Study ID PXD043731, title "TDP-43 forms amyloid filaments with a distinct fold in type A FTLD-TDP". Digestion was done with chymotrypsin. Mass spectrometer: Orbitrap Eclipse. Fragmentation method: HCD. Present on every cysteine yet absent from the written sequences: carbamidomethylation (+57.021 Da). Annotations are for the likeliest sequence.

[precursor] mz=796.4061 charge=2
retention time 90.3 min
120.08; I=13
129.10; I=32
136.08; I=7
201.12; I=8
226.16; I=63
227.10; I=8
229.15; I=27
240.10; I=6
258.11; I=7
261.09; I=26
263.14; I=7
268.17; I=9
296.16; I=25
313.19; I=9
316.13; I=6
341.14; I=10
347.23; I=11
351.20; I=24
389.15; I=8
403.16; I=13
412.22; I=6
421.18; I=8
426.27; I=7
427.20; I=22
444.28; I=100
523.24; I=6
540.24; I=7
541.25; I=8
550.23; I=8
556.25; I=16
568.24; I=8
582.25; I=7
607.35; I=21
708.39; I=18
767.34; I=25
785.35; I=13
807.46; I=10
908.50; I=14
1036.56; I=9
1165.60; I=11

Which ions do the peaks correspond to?
136.08 = imm Y, 201.12 = y2-H2O, 226.16 = internal-PK, 240.10 = internal-EQ-H2O, 258.11 = internal-EQ, 261.09 = internal-ME, 268.17 = a3, 296.16 = b3, 313.19 = internal-PKS, 347.23 = y3, 389.15 = internal-MEQ, 426.27 = y4-H2O, 427.20 = b4, 444.28 = y4, 556.25 = b5, 607.35 = y5, 708.39 = y6, 767.34 = b7-H2O, 785.35 = b7, 807.46 = y7, 908.50 = y8, 1036.56 = y9, 1165.60 = y10

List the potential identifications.
* [Gln->pyro-Glu]-QAIMEQTVTYPKSL (prob. 0.99)

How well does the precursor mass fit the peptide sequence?
Calculation gives m/z 796.4054, hence an error of +0.8 ppm.

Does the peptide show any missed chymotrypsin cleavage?
It has none.